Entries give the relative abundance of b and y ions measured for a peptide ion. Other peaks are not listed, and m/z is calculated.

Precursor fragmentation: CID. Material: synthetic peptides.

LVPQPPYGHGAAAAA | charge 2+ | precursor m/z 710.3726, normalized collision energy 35
(213.160, 25) = b(2)
(232.129, 2) = y(3)
(303.166, 11) = y(4)
(310.213, 7) = b(3)
(313.156, 7) = y(8)^2
(374.203, 11) = y(5)
(394.688, 6) = y(9)^2
(431.225, 35) = y(6)
(438.271, 114) = b(4)
(443.214, 22) = y(10)^2
(491.741, 93) = y(11)^2
(495.264, 8) = b(9)^2
(535.324, 32) = b(5)
(568.284, 41) = y(7)
(594.812, 44) = b(12)^2
(604.296, 10000) = y(13)^2
(625.305, 79) = y(8)
(630.330, 280) = b(13)^2
(632.377, 18) = b(6)
(653.831, 112) = y(14)^2
(665.849, 601) = b(14)^2
(788.369, 19) = y(9)
(795.440, 23) = b(7)
(852.461, 14) = b(8)
(885.421, 64) = y(10)
(982.474, 1232) = y(11)
(989.520, 23) = b(9)
(1046.542, 15) = b(10)
(1110.533, 27) = y(12)
(1117.579, 12) = b(11)
(1188.616, 17) = b(12)
(1207.585, 230) = y(13)
(1259.653, 13) = b(13)

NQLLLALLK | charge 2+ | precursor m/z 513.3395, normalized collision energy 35
(147.113, 77) = y(1)
(243.109, 4043) = b(2)
(260.197, 601) = y(2)
(279.205, 3) = y(5)^2
(356.193, 2786) = b(3)
(373.281, 805) = y(3)
(392.289, 18) = y(7)^2
(444.318, 1617) = y(4)
(456.318, 420) = y(8)^2
(469.277, 1274) = b(4)
(557.402, 2620) = y(5)
(582.361, 729) = b(5)
(653.398, 444) = b(6)
(670.486, 4944) = y(6)
(766.482, 385) = b(7)
(783.570, 10000) = y(7)
(879.566, 528) = b(8)
(911.629, 35) = y(8)

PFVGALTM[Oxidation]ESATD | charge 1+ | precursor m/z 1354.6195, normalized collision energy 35
(472.255, 1008) = b(5)
(585.340, 4238) = b(6)
(669.240, 480) = y(6)
(686.387, 1552) = b(7)
(770.287, 1725) = y(7)
(833.423, 1407) = b(8)
(883.371, 1090) = y(8)
(962.465, 5664) = b(9)
(1011.430, 2598) = y(10)
(1049.497, 3352) = b(10)
(1110.498, 3782) = y(11)
(1120.534, 6792) = b(11)
(1221.582, 10000) = b(12)
(1257.567, 887) = y(12)